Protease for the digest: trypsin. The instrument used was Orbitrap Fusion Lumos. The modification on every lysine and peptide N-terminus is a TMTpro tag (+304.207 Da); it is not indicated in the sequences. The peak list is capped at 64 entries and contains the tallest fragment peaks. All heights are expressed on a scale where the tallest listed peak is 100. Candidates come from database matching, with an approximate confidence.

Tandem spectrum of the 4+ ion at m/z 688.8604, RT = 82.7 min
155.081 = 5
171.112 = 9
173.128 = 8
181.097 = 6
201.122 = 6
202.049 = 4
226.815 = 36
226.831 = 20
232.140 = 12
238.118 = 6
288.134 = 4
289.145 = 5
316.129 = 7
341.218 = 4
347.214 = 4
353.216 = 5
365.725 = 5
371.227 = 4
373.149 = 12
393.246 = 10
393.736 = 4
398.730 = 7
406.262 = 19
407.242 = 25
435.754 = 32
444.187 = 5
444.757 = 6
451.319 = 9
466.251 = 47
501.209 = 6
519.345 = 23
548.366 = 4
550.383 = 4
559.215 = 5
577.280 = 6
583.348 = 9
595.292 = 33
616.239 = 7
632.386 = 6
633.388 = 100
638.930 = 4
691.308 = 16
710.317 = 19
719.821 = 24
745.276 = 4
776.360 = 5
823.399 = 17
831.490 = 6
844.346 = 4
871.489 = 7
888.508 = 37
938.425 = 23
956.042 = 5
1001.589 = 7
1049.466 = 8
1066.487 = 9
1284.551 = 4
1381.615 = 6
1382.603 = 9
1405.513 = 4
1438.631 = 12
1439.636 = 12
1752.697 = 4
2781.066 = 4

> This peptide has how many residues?
Peptide length = 22 residues.

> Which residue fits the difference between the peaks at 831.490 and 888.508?
The separation is 57.018, consistent with glycine (G) at residue mass 57.021.

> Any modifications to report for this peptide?
Yes. To report: dioxidation on W13.

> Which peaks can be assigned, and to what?
* 232.14 = y2 +GR
* 466.25 = y4 +PH
* 595.29 = y5 +E
* 710.32 = y6 +D
* 823.40 = y7 +L
* 938.43 = y8 +D
* 1066.49 = y9 +Q
* 1284.55 = y10 +W[Dioxidation]
* 1381.62 = y11 +P
* 691.31 = y11 2+
* 1438.63 = y12 +G
* 719.82 = y12 2+
* 776.36 = y13 2+ +I
* 406.26 = b1 +T
* 519.35 = b2 +I
* 633.39 = b3 +N
* 831.49 = b5 +PT
* 888.51 = b6 +G
* 1001.59 = b7 +I
* 577.28 = y5-H2O
* 289.15 = y5-H2O 2+
* 1049.47 = y9-NH3
* 871.49 = b6-NH3
* 155.08 = int. GP
* 171.11 = int. GI
* 173.13 = int. IS-CO
* 201.12 = int. IS
* 288.13 = int. PW[Dioxidation]-CO
* 316.13 = int. PW[Dioxidation]
* 371.23 = int. GIIS
* 373.15 = int. GPW[Dioxidation]
* 444.19 = int. PW[Dioxidation]Q
* 501.21 = int. GPW[Dioxidation]Q
* 559.22 = int. PW[Dioxidation]QD
* 1439.64 = y12 iso1

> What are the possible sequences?
#1 TINPTGIISIGPW[Dioxidation]QDLDEPHGR: strong

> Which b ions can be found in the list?
b1, b2, b3, b5, b6 and b7.